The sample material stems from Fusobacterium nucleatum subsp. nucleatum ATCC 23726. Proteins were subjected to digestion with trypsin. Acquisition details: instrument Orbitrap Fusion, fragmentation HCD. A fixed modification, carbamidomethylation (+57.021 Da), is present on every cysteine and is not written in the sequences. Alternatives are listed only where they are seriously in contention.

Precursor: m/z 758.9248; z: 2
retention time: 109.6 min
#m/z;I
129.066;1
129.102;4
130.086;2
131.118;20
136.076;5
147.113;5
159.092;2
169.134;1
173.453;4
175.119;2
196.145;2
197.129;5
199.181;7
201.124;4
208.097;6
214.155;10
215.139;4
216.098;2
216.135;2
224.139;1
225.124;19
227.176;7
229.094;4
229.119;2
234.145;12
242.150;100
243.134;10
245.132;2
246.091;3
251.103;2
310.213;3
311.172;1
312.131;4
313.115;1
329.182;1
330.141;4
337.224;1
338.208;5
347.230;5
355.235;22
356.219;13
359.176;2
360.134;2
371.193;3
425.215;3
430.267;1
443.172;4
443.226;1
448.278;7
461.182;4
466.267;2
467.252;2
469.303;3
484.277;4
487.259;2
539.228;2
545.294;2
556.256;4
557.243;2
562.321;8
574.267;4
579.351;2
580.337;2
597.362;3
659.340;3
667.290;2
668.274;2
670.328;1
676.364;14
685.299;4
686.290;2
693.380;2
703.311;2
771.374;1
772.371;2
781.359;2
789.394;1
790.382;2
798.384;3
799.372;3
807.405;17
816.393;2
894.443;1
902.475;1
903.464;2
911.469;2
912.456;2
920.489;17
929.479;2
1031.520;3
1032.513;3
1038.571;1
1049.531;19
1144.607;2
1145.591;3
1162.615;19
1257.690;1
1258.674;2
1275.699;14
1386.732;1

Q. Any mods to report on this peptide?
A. No, none.

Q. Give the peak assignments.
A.
- b2, 242.150
- b3, 355.235
- y10, 1162.615
- b2-NH3, 225.124
- y9, 1049.531
- y7, 807.405
- y8, 920.489
- y11, 1275.699
- y6, 676.364
- ILE internal, 356.219
- y2, 234.145
- a2, 214.155
- LE internal, 243.134
- y5, 562.321
- IL-CO internal, 199.181
- IL internal, 227.176
- y4, 448.278
- y3, 347.230
- y1, 147.113
- b3-NH3, 338.208
- TI-H2O internal, 197.129
- QILE internal, 484.277
- y1-H2O, 129.102
- NN internal, 229.094
- NNT-H2O internal, 312.131
- NNT internal, 330.141
- TI internal, 215.139
- MNNT internal, 461.182
- IS internal, 201.124
- ILEL internal, 469.303
- y6-NH3, 659.340
- y9-NH3, 1032.513
- y9-H2O, 1031.520
- y10-NH3, 1145.591
- b5, 597.362
- MN internal, 246.091
- y7-NH3, 790.382
- y2-H2O, 216.135
- LELM internal, 487.259
- y11-NH3, 1258.674
- MNN internal, 360.134
- NT internal, 216.098
- y5-NH3, 545.294
- y1-NH3, 130.086
- LMN internal, 359.176
- y12-H2O 2+, 693.380
- y8-NH3, 903.464
- b5-NH3, 580.337
- LM internal, 245.132
- b5-H2O, 579.351
- y10-H2O, 1144.607
- b2-H2O, 224.139
- b3-H2O, 337.224
- y4-H2O, 430.267
- y12-NH3, 1386.732
- NNTI internal, 443.226
- NTI-H2O internal, 311.172
- NTI internal, 329.182
- y8-H2O, 902.475
- y11-H2O, 1257.690
- y7-H2O, 789.394

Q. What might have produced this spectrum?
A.
1. IQILELMNNTISK, almost certain, 99%

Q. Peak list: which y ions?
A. y1, y2, y3, y4, y5, y6, y7, y8, y9, y10 and y11.